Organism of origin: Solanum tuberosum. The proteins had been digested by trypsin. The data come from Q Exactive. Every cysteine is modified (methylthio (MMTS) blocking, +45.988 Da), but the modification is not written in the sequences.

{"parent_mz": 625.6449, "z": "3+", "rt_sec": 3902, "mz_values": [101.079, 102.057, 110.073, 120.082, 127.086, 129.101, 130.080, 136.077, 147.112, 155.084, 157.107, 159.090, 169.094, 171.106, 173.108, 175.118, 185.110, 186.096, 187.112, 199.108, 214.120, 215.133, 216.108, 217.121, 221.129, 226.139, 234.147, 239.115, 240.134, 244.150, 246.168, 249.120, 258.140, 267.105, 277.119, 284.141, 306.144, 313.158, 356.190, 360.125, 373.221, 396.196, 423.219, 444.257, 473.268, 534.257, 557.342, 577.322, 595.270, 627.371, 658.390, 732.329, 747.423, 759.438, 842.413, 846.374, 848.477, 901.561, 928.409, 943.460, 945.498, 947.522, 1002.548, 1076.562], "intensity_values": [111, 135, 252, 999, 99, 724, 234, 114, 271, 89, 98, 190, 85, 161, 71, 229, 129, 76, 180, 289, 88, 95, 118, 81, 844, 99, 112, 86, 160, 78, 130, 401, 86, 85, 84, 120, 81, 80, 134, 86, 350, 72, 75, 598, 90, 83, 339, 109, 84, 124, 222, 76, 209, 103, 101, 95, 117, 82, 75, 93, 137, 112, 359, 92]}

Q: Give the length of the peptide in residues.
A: Its length is 17 residues.

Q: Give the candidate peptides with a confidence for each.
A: [+42.0106]-GVNTFTHESTTTIAPTR (prob. 99%)

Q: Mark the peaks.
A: 175.118: y1; 373.221: y3; 187.112: y3 2+; 444.257: y4; 557.342: y5; 658.390: y6; 759.438: y7; 947.522: y9; 1076.562: y10; 199.108: b2; 157.107: y1-H2O; 356.190: y3-NH3; 214.120: y4-NH3 2+; 110.073: immonium H; 120.082: immonium F

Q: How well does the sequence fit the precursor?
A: A theoretical m/z of 625.6463 puts the error at -2.2 ppm.

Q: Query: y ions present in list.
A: y1, y3, y4, y5, y6, y7, y9 and y10.

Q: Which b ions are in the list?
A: b2.